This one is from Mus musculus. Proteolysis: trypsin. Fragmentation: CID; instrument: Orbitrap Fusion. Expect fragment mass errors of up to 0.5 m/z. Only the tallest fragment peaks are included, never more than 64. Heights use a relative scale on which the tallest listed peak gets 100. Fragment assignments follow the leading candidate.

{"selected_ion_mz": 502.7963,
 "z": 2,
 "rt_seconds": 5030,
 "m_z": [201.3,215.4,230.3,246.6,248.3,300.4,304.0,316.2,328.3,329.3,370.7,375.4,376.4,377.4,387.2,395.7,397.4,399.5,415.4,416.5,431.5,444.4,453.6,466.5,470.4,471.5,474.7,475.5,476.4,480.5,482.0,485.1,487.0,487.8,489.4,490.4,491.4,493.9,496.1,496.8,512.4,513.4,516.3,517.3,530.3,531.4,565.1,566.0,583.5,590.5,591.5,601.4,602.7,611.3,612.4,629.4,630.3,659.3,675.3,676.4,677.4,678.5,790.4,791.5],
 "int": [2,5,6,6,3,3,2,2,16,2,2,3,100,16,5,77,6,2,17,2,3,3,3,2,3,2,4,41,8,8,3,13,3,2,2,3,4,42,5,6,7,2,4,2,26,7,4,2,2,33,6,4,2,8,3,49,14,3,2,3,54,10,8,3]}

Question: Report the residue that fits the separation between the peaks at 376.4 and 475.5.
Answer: That is a gap of 99.1, so it matches valine (V) (residue mass 99.1).

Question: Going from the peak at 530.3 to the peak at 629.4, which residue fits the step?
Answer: Between the peaks lies a gap of 99.1, matching valine (V), for which the residue mass is 99.1.

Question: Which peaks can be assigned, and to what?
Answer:
ion	m/z
y1	376.4
y2	475.5
y3	590.5
y4	677.4
y5++	395.7
b3	328.3
b4	415.4
b5	530.3
b6	629.4
b4-H2O	397.4
b5-H2O	512.4
b6-H2O	611.3
a3	300.4
parent-H2O++	493.9
y1 M+1	377.4
b4 M+1	416.5
y2 M+1	476.4
b5-H2O M+1	513.4
b5 M+1	531.4
y3 M+1	591.5
b6-H2O M+1	612.4
b6 M+1	630.3
y4 M+1	678.5

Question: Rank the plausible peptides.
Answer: VDISDVK[+229.1629] (99%)

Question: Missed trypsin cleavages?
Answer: No site was missed.